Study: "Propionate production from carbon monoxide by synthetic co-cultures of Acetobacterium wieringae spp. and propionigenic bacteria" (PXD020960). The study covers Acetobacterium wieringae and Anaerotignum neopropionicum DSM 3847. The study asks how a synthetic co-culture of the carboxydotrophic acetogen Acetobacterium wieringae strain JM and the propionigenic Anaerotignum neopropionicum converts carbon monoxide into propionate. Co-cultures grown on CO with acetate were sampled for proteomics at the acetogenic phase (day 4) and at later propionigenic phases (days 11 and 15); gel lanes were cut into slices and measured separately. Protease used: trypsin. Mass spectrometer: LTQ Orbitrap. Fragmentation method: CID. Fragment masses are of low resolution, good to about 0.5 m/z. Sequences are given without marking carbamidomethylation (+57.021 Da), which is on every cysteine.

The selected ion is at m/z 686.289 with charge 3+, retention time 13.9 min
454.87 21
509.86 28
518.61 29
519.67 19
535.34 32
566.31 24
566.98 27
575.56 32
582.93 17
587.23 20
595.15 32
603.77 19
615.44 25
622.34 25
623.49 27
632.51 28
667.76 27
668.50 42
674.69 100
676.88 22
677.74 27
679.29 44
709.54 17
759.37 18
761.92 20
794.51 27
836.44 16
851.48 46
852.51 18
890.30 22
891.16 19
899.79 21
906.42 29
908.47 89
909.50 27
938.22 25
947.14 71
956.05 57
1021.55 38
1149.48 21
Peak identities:
* 535.34 = y4
* 622.34 = y5
* 679.29 = y6
* 794.51 = y7
* 851.48 = y8
* 908.47 = y9
* 454.87 = y9++
* 587.23 = b6
* 759.37 = b8
* 906.42 = b9
* 1021.55 = b10
* 1149.48 = b11
* 575.56 = b11++
* 603.77 = b12++
* 632.51 = b13++
* 761.92 = b16++
* 956.05 = b19++
* 509.86 = y10-H2O++
* 566.31 = b11-H2O++
* 623.49 = b13-H2O++
* 709.54 = b15-H2O++
* 947.14 = b19-H2O++
* 852.51 = y8 isotope
* 909.50 = y9 isotope
Assignment: KDGNGDGDFDQGGDGSQM[Oxidation]IK
ID confidence: 99%
Modifications: oxidation on M18 | Matched intensity: 62% | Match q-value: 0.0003 | Source protein: Pyridine nucleotide-disulfide oxidoreductase (FXB42_05925, A0A5D0WR22) | Organism: Acetobacterium wieringae | Precursor neutral mass: 2055.845 Da | Residues the ladder does not order: K1-D6, G7-D8, Q17-I19